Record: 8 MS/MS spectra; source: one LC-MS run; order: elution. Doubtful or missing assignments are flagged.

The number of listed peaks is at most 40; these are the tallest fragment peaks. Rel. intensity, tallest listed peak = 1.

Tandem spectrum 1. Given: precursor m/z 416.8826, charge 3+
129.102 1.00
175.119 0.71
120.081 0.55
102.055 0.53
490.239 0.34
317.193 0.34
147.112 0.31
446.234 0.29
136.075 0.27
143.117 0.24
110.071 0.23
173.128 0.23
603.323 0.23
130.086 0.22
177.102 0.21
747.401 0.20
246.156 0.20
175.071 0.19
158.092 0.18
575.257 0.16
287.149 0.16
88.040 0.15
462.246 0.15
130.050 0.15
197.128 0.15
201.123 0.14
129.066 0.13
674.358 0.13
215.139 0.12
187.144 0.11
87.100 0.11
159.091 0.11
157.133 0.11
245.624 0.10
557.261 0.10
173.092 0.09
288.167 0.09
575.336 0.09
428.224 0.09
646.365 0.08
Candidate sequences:
#1 [+57.0215]-FRELAEEAAR	65%
#2 FRE[+57.0215]LAEEAAR	5%
The site of the modification is ambiguous.
Fragment ions for the first candidate: 102.055 = imm(E), 120.081 = imm(F), 158.092 = y1-17, 175.119 = y1, 177.102 = a1, 245.624 = b3^2, 246.156 = y2, 317.193 = y3, 428.224 = y4-18, 446.234 = y4, 462.246 = a3, 490.239 = b3, 557.261 = y5-18, 603.323 = b4, 646.365 = a5, 674.358 = b5

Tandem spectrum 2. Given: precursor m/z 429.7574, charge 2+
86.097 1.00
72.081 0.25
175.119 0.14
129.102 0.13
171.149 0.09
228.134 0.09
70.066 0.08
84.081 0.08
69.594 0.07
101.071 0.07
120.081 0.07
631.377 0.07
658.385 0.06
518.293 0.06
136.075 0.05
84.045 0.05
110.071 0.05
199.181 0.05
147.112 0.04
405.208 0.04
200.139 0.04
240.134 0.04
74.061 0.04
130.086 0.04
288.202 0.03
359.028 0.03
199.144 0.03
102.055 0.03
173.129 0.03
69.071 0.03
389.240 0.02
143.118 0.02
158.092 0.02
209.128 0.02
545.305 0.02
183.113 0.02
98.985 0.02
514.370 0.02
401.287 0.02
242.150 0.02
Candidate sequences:
#1 GAVITQ[+0.9840]IR	65%
#2 NLTELLR	25%
More than one peptide fits the precursor and some of the fragments.
Fragment ions for the first candidate: 72.081 = imm(V), 74.061 = imm(T), 86.097 = imm(L/I), 101.071 = a2, 158.092 = y1-17, 175.119 = y1, 200.139 = a3, 228.134 = b3, 288.202 = y2, 518.293 = y4, 631.377 = y5

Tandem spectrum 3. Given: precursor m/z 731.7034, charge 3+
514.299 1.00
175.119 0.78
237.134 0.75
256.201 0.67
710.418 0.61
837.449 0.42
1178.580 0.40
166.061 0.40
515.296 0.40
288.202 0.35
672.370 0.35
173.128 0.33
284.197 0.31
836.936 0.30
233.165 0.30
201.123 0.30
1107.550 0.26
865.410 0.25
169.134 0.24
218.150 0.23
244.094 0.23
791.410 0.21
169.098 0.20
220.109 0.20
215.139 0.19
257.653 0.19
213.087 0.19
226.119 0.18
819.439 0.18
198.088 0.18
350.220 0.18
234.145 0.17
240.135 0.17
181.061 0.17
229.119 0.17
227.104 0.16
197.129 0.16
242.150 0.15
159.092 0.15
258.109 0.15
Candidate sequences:
#1 VHILDTESFETTFGPKSQR as its M+1 isotope	90%
Elemental formula: C97H150N26O32
Intensity explained: 20%
Fragment ions: 175.119 = y1, 237.134 = b2, 350.220 = b3, 672.370 = y6, 819.439 = y7, 865.410 = y15^2

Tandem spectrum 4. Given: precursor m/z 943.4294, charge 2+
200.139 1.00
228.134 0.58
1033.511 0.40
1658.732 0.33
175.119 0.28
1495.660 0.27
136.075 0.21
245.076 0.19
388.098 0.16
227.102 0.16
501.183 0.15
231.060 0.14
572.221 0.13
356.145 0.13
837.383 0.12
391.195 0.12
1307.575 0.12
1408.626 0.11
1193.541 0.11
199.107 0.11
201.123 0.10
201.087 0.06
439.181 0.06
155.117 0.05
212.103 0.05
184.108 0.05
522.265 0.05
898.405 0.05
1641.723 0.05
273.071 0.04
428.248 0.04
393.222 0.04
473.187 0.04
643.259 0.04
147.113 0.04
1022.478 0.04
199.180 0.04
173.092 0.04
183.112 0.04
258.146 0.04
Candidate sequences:
#1 [+57.0215]-AVYSTNC[+57.0215]PVWEEAFR	70%
Fragment ions: 136.075 = imm(Y), 173.092 = int EA-28, 175.119 = y1, 200.139 = a2, 201.087 = int EA, 228.134 = b2, 391.195 = b3, 393.222 = y3, 522.265 = y4, 837.383 = y6, 1033.511 = y8, 1193.541 = y9, 1307.575 = y10, 1408.626 = y11, 1495.660 = y12, 1641.723 = y13-17, 1658.732 = y13

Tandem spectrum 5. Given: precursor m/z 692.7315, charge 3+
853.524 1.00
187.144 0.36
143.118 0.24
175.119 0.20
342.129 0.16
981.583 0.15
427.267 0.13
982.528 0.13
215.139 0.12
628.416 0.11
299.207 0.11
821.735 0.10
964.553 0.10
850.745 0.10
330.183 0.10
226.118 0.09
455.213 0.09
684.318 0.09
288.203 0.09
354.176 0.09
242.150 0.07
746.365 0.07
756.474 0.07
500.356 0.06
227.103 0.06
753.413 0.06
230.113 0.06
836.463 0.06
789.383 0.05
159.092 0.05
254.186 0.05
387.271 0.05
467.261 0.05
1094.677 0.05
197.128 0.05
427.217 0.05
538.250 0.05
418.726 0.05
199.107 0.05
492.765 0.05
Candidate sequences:
#1 [+57.0215]-LKPEDITQIQPQQLVLR	65%
#2 LK[+57.0215]PEDITQIQPQQLVLR	10%
The site of the modification is ambiguous.
Fragment ions for the first candidate: 143.118 = a1, 175.119 = y1, 187.144 = int IT-28, 197.128 = int IT-18, 199.107 = int PE-28, 215.139 = int IT, 226.118 = int QP, 227.103 = int PE, 230.113 = int TQ, 242.150 = int QI, 288.203 = y2, 299.207 = b2, 342.129 = int PED, 354.176 = int QPQ, 387.271 = y3, 418.726 = b7-18^2, 427.267 = y7^2, 455.213 = int PEDI, 467.261 = int QIQP, 500.356 = y4, 628.416 = y5, 684.318 = int PEDITQ, 753.413 = b6, 756.474 = y6, 853.524 = y7, 964.553 = y8-17, 981.583 = y8, 982.528 = b8, 1094.677 = y9

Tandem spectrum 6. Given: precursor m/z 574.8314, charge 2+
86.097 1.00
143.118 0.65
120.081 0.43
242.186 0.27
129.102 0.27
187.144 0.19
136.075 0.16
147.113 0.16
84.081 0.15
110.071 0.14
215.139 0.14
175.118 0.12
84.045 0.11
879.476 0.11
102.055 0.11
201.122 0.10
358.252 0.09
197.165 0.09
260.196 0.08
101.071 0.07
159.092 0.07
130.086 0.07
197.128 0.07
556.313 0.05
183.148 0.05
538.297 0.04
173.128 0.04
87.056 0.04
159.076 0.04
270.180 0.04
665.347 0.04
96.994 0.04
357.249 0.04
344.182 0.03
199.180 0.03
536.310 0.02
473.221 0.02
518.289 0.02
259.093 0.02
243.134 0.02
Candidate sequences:
#1 [+57.0215]-LVTLEEFLK	75%
Fragment ions: 84.045 = imm(E-18), 84.081 = imm(K-17), 86.097 = imm(L/I), 102.055 = imm(E), 120.081 = imm(F), 129.102 = y1-18, 130.086 = y1-17, 143.118 = a1, 147.113 = y1, 173.128 = int VT-28, 187.144 = int TL-28, 197.128 = int TL-18, 201.122 = int VT, 215.139 = int TL, 242.186 = a2, 243.134 = int LE, 259.093 = int EE, 260.196 = y2, 270.180 = b2, 344.182 = int TLE, 473.221 = int TLEE, 518.289 = y4-18, 536.310 = y4, 665.347 = y5, 879.476 = y7

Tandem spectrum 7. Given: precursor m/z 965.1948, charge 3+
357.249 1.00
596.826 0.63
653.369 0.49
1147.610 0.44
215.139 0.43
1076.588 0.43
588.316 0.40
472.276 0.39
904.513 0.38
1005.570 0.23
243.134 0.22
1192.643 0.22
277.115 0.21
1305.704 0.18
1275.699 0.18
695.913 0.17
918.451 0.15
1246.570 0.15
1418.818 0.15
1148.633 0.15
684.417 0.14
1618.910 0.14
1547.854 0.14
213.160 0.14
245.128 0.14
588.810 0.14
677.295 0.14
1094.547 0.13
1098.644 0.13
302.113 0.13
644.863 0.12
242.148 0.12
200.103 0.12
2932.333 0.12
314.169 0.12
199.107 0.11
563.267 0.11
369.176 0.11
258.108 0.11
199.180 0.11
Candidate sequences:
#1 KGIIRPGTAFELLEAQAATGYVIDPIK plus a sodium ion in place of a proton (+21.982 Da), site not determined	40%
Fragment ions: 200.103 = int AQ, 213.160 = int VI, 215.139 = int LE-28, 243.134 = int LE, 314.169 = int LEA, 357.249 = y3, 472.276 = y4, 588.316 = b11-17^2, 596.826 = b11^2, 644.863 = b12-17^2, 653.369 = b12^2, 684.417 = y6, 904.513 = y8, 1005.570 = y9, 1076.588 = y10, 1192.643 = b11, 1275.699 = y12, 1305.704 = b12, 1418.818 = b13, 1547.854 = b14, 1618.910 = b15

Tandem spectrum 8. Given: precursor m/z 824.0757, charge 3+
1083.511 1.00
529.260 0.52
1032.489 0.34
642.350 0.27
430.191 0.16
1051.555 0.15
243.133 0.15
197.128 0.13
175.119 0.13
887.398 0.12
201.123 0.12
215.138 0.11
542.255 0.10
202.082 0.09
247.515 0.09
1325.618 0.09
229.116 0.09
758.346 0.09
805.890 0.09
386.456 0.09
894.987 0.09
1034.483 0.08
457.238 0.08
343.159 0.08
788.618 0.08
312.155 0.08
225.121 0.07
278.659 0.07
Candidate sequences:
#1 [+57.0215]-SGVEVLFNELEIPVEEYSFGR	75%
Fragment ions: 175.119 = y1, 197.128 = int PV, 201.123 = int VE-28, 202.082 = b2, 215.138 = int EL-28, 225.121 = int EL-18, 229.116 = int VE, 243.133 = int EL, 430.191 = b4, 529.260 = b5, 542.255 = y9^2, 642.350 = b6, 758.346 = y6, 887.398 = y7, 1032.489 = b9, 1083.511 = y9, 1325.618 = y11

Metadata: Sample: Homo sapiens. Cells lysed in urea/thiourea/CHAPS buffer, proteins stacked in acrylamide gel, in-gel trypsin digestion; label-free LC-MS on Ultimate 3000 RSLC with 2 h gradient and Q Exactive Plus, data-dependent top10; MaxQuant LFQ. Recorded for this sample: strain: HBLAK; material: cultured cells; genotype: empty vector control; health: benign urothelial; medium: CnT-Prime epithelial culture medium. Digest: trypsin. Fragmented by HCD.